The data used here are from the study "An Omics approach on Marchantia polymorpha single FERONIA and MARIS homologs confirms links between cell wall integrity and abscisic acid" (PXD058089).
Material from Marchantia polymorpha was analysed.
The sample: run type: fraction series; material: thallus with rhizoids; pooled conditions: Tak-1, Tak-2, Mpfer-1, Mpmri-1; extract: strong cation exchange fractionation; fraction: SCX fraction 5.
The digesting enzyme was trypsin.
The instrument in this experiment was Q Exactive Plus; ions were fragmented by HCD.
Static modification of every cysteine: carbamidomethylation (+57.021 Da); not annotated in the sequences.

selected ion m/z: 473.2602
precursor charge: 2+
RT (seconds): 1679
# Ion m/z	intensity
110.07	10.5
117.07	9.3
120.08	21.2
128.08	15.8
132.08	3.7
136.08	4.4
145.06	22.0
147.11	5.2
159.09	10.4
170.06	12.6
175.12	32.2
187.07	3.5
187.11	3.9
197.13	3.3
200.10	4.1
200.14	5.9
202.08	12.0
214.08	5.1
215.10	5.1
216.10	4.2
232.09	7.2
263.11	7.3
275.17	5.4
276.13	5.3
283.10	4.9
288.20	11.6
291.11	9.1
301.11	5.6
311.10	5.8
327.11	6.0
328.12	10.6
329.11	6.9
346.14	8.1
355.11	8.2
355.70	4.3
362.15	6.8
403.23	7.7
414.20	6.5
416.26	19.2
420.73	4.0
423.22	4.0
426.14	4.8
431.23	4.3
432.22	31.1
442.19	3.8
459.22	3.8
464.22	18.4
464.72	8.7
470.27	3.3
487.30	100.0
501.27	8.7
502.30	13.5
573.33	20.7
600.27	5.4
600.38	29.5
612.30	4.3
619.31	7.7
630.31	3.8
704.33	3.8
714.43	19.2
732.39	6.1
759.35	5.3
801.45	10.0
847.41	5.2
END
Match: SGSNIAQIR - 99%
Precursor mass error: +2.0 ppm
Backbone bonds with an ion: 7 of 8
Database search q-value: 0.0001
Neutral mass: 944.506 Da
Ions assigned: 117.07 a2+, 145.06 b2+, 175.12 y1+, 200.10 internal-AQ, 202.08 internal-SN, 214.08 b3-H2O+, 232.09 b3+, 288.20 y2+, 328.12 b4-H2O+, 329.11 b4-NH3+, 346.14 b4+, 416.26 y3+, 420.73 y8-H2O++, 431.23 a5+, 442.19 b5-NH3+, 459.22 b5+, 470.27 y4-NH3+, 487.30 y4+, 600.38 y5+, 714.43 y6+, 801.45 y7+
Likely also present: WEEPEGAK (2+), giving 147.11 y1+, 275.17 y3+, 501.27 y5+, 630.31 y6+, 759.35 y7+